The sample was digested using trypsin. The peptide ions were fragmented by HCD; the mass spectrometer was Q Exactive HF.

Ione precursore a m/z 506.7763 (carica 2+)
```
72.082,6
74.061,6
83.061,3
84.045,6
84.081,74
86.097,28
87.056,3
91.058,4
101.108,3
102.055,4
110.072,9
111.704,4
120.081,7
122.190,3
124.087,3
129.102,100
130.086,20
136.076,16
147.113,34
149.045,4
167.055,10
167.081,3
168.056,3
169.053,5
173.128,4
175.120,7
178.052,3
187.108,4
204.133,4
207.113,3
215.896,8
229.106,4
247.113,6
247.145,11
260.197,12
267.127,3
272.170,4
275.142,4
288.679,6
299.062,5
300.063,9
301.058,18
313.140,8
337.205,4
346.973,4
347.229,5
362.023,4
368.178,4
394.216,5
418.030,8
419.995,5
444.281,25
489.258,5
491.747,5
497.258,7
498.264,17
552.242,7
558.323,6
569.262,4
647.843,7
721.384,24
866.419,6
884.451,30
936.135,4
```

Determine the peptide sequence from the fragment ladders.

The precursor at m/z 506.7763, charge 2+, has a neutral mass of 1011.538 Da.

y series, C-terminal residue first, counted from water plus a proton (19.018):
y1 147.113: +128.095 = K
y2 260.197: +113.084 = L/I
y3 347.229: +87.032 = S
y4 444.281: +97.052 = P
y5 558.323: +114.042 = N
y6 721.384: +163.061 = Y
y7 884.451: +163.067 = Y
Subtracting the last y ion from MH+: 128.09 = K

The peptide in the match is KYYNPSLK, at 1011.539 Da by calculation. Telling L from I takes more than these masses.

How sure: 99%
Ions assigned:
m/z 129.102: y1-H2O
m/z 84.081: imm(K-NH3)
m/z 147.113: y1
m/z 884.451: y7
m/z 86.097: imm(L/I)
m/z 444.281: y4
m/z 721.384: y6
m/z 130.086: y1-NH3
m/z 498.264: precursor-NH3++
m/z 136.076: imm(Y)
m/z 260.197: y2
m/z 552.242: b4-NH3
m/z 558.323: y5
m/z 347.229: y3
m/z 275.142: b2-NH3
m/z 368.178: b6-H2O++
m/z 101.108: a1
m/z 87.056: imm(N)